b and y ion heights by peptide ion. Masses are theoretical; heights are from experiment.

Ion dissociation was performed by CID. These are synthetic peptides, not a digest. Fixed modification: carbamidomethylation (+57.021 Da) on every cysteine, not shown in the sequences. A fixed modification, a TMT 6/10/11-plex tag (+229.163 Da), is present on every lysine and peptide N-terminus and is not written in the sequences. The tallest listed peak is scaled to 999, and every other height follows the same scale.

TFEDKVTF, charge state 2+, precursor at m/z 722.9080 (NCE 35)
331.2179(100) = b1
478.2863(60) = b2
540.3105(360) = b5^2
557.8027(80) = y7^2
589.8447(719) = b6^2
607.3289(330) = b3
640.3685(999) = b7^2
838.4872(190) = y5
967.5298(60) = y6
1079.6138(10) = b5
1114.5981(140) = y7
1178.6821(20) = b6

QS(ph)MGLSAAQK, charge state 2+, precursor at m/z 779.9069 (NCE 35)
358.2288(320) = b1
376.2757(450) = y1
504.3343(240) = y2
525.2272(130) = b2
575.3714(340) = y3
601.2961(20) = y9^2
646.4086(390) = y4
656.2676(70) = b3
713.2891(250) = b4
733.4406(999) = y5
826.3732(290) = b5
846.5247(160) = y6
903.5461(589) = y7
913.4052(40) = b6
984.4423(40) = b7
1034.5865(809) = y8
1055.4794(100) = b8
1183.5380(230) = b9
1201.5850(140) = y9

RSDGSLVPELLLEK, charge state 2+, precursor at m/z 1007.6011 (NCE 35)
376.2757(300) = y1
386.2713(80) = b1
472.7718(30) = b7^2
473.3033(40) = b2
505.3183(190) = y2
585.8195(30) = b9^2
588.3303(759) = b3
618.4024(170) = y3
642.3615(50) = b10^2
645.3517(30) = b4
685.4288(20) = y10^2
698.9035(50) = b11^2
713.9396(30) = y11^2
731.4865(110) = y4
732.3838(30) = b5
755.4456(30) = b12^2
814.9691(80) = y13^2
819.9669(80) = b13^2
844.5705(280) = y5
845.4678(210) = b6
944.5363(609) = b7
1041.5890(10) = b8
1070.6659(879) = y7
1169.7343(110) = y8
1170.6316(220) = b9
1282.8184(50) = y9
1283.7157(100) = b10
1369.8503(30) = y10
1396.7998(150) = b11
1426.8718(999) = y11
1509.8838(130) = b12
1541.8988(50) = y12
1628.9308(90) = y13
1638.9264(350) = b13

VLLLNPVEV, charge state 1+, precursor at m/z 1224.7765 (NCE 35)
442.3227(150) = b2
443.2500(20) = y4
555.4067(280) = b3
557.2930(20) = y5
668.4908(390) = b4
782.5338(999) = b5
783.4611(120) = y7
879.5865(80) = b6
896.5452(30) = y8
978.6549(250) = b7
1107.6975(559) = b8

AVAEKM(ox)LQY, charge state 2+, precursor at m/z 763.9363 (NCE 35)
301.2073(90) = b1
400.2757(90) = b2
471.3128(90) = b3
479.3103(130) = b5^2
552.8280(30) = b6^2
570.2592(10) = y4
600.3555(150) = b4
609.3701(60) = b7^2
673.3994(999) = b8^2
927.5171(70) = y5
957.6133(30) = b5
1056.5597(30) = y6
1127.5968(100) = y7
1226.6653(60) = y8

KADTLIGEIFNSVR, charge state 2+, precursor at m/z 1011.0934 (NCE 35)
361.2194(20) = y3
475.2623(20) = y4
579.3683(30) = b7^2
587.4281(240) = b1
622.3307(60) = y5
643.8896(280) = b8^2
658.4652(80) = b2
682.3644(180) = y12^2
700.4317(160) = b9^2
717.8830(10) = y13^2
735.4148(260) = y6
773.4922(999) = b3
830.9874(110) = b11^2
864.4574(30) = y7
874.5399(130) = b4
921.4789(210) = y8
924.0376(130) = b13^2
987.6239(180) = b5
1034.5629(140) = y9
1100.7080(200) = b6
1147.6470(70) = y10
1157.7294(70) = b7
1248.6947(859) = y11
1286.7720(250) = b8
1363.7216(120) = y12
1399.8561(90) = b9
1434.7587(230) = y13
1546.9246(40) = b10
1660.9674(40) = b11
1747.9995(20) = b12
1847.0679(90) = b13

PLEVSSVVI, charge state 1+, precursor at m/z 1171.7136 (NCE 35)
440.3070(30) = b2
569.3496(170) = b3
668.4180(170) = b4
755.4501(130) = b5
842.4821(260) = b6
941.5505(559) = b7
1040.6189(999) = b8

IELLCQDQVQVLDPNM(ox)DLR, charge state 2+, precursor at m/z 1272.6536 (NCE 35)
472.2969(58) = b2
585.3809(77) = b3
698.4650(288) = b4
761.3610(768) = y6
858.4957(58) = b5
876.3880(96) = y7
986.5542(58) = b6
989.4720(77) = y8
1088.5405(58) = y9
1101.5812(423) = b7
1216.5990(96) = y10
1229.6398(135) = b8
1315.6675(19) = y11
1328.7081(211) = b9
1443.7261(96) = y12
1456.7667(154) = b10
1555.8352(173) = b11
1558.7529(19) = y13
1668.9192(192) = b12
1783.9462(999) = b13
1846.8422(38) = y15

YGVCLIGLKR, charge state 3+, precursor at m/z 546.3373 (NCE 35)
175.1190(171) = y1
266.6920(29) = y2^2
351.7448(114) = y4^2
393.2336(171) = b1
408.2869(114) = y5^2
450.2550(228) = b2
464.8289(86) = y6^2
532.3768(342) = y2
549.3234(114) = b3
594.3784(114) = y8^2
622.8892(999) = y9^2
645.4609(57) = y3
702.4824(171) = y4
709.3541(485) = b4
731.9465(999) = b9^2
815.5665(114) = y5
822.4381(571) = b5
935.5222(143) = b6
992.5436(57) = b7
1088.6812(57) = y7
1105.6277(29) = b8